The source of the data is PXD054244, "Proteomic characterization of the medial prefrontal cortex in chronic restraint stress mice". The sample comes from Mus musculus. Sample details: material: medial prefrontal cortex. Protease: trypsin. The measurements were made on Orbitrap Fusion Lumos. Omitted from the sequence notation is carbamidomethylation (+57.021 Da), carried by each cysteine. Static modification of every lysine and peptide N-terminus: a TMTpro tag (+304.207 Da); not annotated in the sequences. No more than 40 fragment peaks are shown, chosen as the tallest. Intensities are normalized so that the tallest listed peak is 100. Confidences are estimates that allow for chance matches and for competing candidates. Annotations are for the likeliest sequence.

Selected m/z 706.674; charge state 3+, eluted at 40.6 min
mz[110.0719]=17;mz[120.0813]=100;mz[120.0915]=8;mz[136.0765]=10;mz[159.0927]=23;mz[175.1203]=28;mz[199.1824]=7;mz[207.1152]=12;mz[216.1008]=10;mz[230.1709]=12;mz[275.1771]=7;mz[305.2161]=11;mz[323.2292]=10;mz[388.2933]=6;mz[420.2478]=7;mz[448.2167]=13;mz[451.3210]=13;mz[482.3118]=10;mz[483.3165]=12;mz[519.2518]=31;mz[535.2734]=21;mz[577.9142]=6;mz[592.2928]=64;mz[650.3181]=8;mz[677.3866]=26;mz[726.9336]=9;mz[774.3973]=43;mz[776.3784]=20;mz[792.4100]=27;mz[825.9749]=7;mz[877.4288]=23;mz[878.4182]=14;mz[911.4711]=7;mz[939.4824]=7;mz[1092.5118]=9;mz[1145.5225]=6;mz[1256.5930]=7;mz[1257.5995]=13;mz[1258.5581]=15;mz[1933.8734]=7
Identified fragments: y1+ (175.1203), y4+ (448.2167), y5+ (519.2518), y7+ (776.3784), y8+ (877.4288), y10+ (1092.5118), b1+ (420.2478), b2+ (535.2734), b3+ (592.2928), b5+ (792.4100), b6+ (939.4824), y4-NH3++ (216.1008), b5-H2O+ (774.3973), imm F (120.0813), imm W (159.0927), cleaved tag (305.2161)
Likeliest peptide: DDGISFSSQTAWAGSER
Confidence in the match: 99%
Other possibilities: none close
Elemental formula: C84[13C]7H137N23[15N]2O33
Calculated mass: 2116.9986 Da
Matched intensity: 64%
Bonds covered: 11 of 16
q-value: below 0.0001
Measured neutral mass: 2117.000 Da